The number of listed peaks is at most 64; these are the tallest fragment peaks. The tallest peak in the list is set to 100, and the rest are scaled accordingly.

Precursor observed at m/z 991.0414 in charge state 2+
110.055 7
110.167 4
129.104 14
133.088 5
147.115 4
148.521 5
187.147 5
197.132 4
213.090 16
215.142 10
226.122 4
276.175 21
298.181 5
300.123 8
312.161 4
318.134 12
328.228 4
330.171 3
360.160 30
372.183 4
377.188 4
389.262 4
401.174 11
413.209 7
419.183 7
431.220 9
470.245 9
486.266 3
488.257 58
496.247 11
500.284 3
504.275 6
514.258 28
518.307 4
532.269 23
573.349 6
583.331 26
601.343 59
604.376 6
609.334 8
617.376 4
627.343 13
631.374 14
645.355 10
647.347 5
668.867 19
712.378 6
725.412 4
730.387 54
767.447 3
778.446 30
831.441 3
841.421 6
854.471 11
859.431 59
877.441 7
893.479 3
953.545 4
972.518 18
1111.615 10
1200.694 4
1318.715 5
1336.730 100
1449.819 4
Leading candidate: ITTDTLPQGTVSYSGSLLK (firm, 99%)
Elemental formula: C87H145N21O31; Precursor error: +13.5 ppm; Explained intensity: 39%; Cleavages seen: 10 of 18; Measured neutral mass: 1980.068 Da; Order not shown by the fragments: I1-T2, T3-D4, P7-Q8, G9-T10, S14-L18
What each peak is: 129.104 [y1-18]; 147.115 [y1]; 187.147 [a2]; 197.132 [b2-18]; 215.142 [b2]; 298.181 [b3-18]; 300.123 [internal-TTD-18]; 312.161 [internal-DTL-18]; 318.134 [internal-TTD]; 330.171 [internal-DTL]; 413.209 [b4-18]; 419.183 [internal-TTDT]; 431.220 [b4]; 504.275 [a5]; 514.258 [b5-18]; 532.269 [b5]; 604.376 [y6]; 627.343 [b6-18]; 645.355 [b6]; 668.867 [y13(2+)]; 725.412 [y14(2+)]; 767.447 [y7]; 854.471 [y8]; 953.545 [y9]; 1111.615 [y11]; 1318.715 [y13-18]; 1336.730 [y13]; 1449.819 [y14]

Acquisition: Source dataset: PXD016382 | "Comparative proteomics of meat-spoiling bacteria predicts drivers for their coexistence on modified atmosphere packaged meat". The protease used was trypsin. Measured on Q Exactive HF-X (HCD).